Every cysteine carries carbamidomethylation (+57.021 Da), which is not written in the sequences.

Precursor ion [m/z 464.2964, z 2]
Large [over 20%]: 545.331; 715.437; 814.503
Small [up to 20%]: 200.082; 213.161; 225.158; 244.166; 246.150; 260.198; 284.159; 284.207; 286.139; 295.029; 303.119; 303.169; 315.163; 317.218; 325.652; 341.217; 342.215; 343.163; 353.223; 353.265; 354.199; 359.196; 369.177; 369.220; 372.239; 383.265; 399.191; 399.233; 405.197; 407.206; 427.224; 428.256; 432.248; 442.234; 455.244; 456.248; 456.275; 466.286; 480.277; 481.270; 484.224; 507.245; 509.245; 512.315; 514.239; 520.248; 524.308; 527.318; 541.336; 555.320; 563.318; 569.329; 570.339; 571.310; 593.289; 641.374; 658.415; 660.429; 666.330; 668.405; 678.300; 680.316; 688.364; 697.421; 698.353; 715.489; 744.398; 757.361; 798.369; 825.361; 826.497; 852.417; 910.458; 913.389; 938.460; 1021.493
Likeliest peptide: IVGIIDGLK [50%] / IVGLIDGLK [50%]
The sequence fits with Ile and with Leu.
Measured neutral mass: 926.578 Da
Assigned peaks for the first candidate: y7 (715.437); y8 (814.503); y5 (545.331); y4 (432.248); y3 (317.218); y6 (658.415); y5-18 (527.318); b7 (668.405); y7-18 (697.421); b2 (213.161); IDG internal (286.139); y2 (260.198); b4 (383.265)

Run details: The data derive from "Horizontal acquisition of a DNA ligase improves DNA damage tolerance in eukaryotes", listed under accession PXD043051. The sample material stems from Adineta vaga. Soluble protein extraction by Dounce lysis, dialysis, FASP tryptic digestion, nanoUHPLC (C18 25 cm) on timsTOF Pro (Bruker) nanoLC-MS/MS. Experimental condition: material: whole animal soluble protein extract. Digested with trypsin. Measured on timsTOF Pro.